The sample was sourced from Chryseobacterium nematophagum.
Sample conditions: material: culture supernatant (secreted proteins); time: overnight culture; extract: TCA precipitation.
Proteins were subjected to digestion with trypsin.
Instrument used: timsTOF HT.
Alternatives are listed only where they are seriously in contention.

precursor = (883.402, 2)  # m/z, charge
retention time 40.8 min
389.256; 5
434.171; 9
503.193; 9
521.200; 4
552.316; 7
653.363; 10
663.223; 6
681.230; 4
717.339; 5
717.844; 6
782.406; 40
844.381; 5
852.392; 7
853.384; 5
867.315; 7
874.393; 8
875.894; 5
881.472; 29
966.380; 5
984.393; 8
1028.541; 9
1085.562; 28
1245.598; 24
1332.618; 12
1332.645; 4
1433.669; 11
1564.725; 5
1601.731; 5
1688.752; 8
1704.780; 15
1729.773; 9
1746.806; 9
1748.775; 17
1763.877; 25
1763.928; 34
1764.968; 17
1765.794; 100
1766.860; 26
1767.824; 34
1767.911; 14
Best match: GSGMTSC[Carbamidomethyl]GFVETYTIR
Probability correct: 99%
Alternatives: none close
PTMs: carbamidomethylation on C7 | Monoisotopic mass: 1764.7811 Da | Matched intensity: 59% | Cleavages seen: 11 of 15 | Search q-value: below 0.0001 | Taxon: Chryseobacterium nematophagum | Neutral mass: 1764.789 Da | Order taken from the database: G1-G3, T14-R16
Fragment ions:
ion	m/z
y3	389.256
b5	434.171
b6-H2O	503.193
b6	521.200
y4	552.316
y5	653.363
b7-H2O	663.223
b7	681.230
y12++	717.339
y12++ iso1	717.844
y6	782.406
b9-H2O	867.315
precursor-H2O++	874.393
y7	881.472
b10-H2O	966.380
b10	984.393
y8	1028.541
y9	1085.562
y10	1245.598
y11	1332.618
y12	1433.669
y13	1564.725
precursor	1765.794